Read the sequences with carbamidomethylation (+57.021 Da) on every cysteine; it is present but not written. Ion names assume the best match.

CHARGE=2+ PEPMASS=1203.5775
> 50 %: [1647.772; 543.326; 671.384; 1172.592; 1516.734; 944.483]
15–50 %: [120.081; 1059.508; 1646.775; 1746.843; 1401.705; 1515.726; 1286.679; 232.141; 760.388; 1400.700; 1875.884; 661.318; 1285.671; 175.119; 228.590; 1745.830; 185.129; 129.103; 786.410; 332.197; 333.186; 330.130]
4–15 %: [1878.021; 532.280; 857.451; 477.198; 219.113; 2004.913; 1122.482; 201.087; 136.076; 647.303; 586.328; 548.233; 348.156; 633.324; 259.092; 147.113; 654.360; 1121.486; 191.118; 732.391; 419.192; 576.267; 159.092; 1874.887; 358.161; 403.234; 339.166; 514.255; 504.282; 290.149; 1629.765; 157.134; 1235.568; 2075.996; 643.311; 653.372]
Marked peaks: 175.119 is y1 +R, 232.141 is y2 +G, 333.186 is y3 +T, 543.326 is y5 +PL, 671.384 is y6 +Q, 786.410 is y7 +D, 857.451 is y8 +A, 944.483 is y9 +S, 1059.508 is y10 +D, 1172.592 is y11 +L, 1285.671 is y12 +I, 1400.700 is y13 +D, 1515.726 is y14 +D, 1646.775 is y15 +M, 1745.830 is y16 +V, 1874.887 is y17 +E, 185.129 is b2 +LA, 332.197 is b3 +F, 403.234 is b4 +A, 532.280 is b5 +E, 661.318 is b6 +E, 760.388 is b7 +V, 1121.486 is b10 +MDD, 653.372 is y6-H2O, 654.360 is y6-NH3, 1629.765 is y15-NH3, 643.311 is b6-H2O, 157.134 is a2, 504.282 is a5, 633.324 is a6, 732.391 is a7, 191.118 is int AF-CO, 201.087 is int AE, 219.113 is int AF, 259.092 is int EE, 290.149 is int AFA, 330.130 is int AEE, 348.156 is int FAE, 358.161 is int EEV, 419.192 is int AFAE, 477.198 is int FAEE, 120.081 is immonium F, 1122.482 is b10 13C, 1286.679 is y12 13C, 1401.705 is y13 13C, 1746.843 is y16 13C
First choice: LAFAEEVMDDILDSADQPLTGR 99%
Modifications: none | Molecular formula: C103H164N26O38S | Monoisotopic mass: 2405.1421 Da | Intensity explained: 74% | Protein: DNA-directed RNA polymerase, mitochondrial (POLRMT, O00411) | Protein's organism: Homo sapiens | Order taken from the database: L1-A2, P18-L19

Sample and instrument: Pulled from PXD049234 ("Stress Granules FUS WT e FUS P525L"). Organism(s): Homo sapiens. Recorded for this sample: material: stress granule immunoprecipitate; genotype: FUS wild type; treatment: anti-GFP pull-down (GFP-G3BP1); stress: sodium arsenite 0.5 mM. Protease for the digest: trypsin. Run on Orbitrap Exploris 480, fragmented with HCD.